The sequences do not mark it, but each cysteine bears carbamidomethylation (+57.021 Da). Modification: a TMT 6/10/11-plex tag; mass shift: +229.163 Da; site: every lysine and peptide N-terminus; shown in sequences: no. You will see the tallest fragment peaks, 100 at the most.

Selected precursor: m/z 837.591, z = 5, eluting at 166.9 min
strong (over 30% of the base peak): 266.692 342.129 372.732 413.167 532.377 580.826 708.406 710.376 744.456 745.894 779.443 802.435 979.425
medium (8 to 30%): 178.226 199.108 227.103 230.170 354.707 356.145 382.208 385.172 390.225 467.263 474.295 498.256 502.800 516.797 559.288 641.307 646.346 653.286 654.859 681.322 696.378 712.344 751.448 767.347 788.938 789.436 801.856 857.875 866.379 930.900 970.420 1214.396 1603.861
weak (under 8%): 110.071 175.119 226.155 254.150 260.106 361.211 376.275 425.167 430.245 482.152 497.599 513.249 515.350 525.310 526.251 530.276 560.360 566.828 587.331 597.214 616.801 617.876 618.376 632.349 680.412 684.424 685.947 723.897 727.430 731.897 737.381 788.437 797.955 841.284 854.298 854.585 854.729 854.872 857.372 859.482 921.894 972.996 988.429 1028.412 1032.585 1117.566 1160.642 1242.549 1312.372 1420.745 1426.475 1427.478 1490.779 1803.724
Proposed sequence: MLPHAPGVQMQAIPEDAIPEES(+79.97)GDEDEEDPDKR [99%]
Modified residues: phosphorylation on S22; Matched intensity: 78%; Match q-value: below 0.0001; Source protein: Histone deacetylase 1 (Hdac1, O09106); Residues: 372-404; Species: Mus musculus; Observed mass: 4182.919 Da
Fragment assignments: b12++ at 745.89; b5+ at 779.44; internal-PED at 342.13; b9++ at 580.83; b11++ at 710.38; y15-H3PO4++ at 979.43; y4+ at 744.46; y2+ at 532.38; y2++ at 266.69; y4++ at 372.73; internal-PEDA at 413.17; b4+ at 708.41; b13++ at 802.44; b10++ at 646.35; internal-PE at 227.10; b2+ at 474.30; internal-PE-CO at 199.11; whole tag at 230.17; y13-H3PO4++ at 866.38; a5+ at 751.45; b8++ at 516.80; b4++ at 354.71; y12-H3PO4++ at 801.86; y14-H3PO4++ at 930.90; internal-PGVQ at 382.21; b7++ at 467.26; y9++ at 681.32; y11++ at 767.35; y7++ at 559.29; b13+ at 1603.86; b5++ at 390.23; internal-PGVQMQ at 641.31; internal-PEE at 356.15; y15++ at 1028.41; b8+ at 1032.59; y1+ at 175.12; y7+ at 1117.57; y4-NH3+ at 727.43; y15+++ at 685.95; b12+ at 1490.78; y8++ at 616.80; a4+ at 680.41; b9+ at 1160.64; y2-NH3+ at 515.35; internal-QM at 260.11; y5+ at 859.48; b1+ at 361.21; internal-PEDAI at 526.25; b16++ at 973.00; immonium H at 110.07; y5++ at 430.25; internal-PGVQM at 513.25; internal-PGV at 254.15; b12-NH3++ at 737.38

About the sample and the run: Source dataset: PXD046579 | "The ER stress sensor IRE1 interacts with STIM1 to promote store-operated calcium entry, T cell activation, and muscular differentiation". Organism(s): Mus musculus. The sample: strain: mouse embryonic fibroblasts; material: cells; medium: 25 mM glucose medium; extract: Fe-NTA phosphopeptide enrichment; mixed genotypes: IRE1 knockout and IRE1 knockout with IRE1-HA re-expression. The peptides come from proteins digested with trypsin. Tandem mass spectra were obtained on Orbitrap Fusion Lumos by means of HCD fragmentation.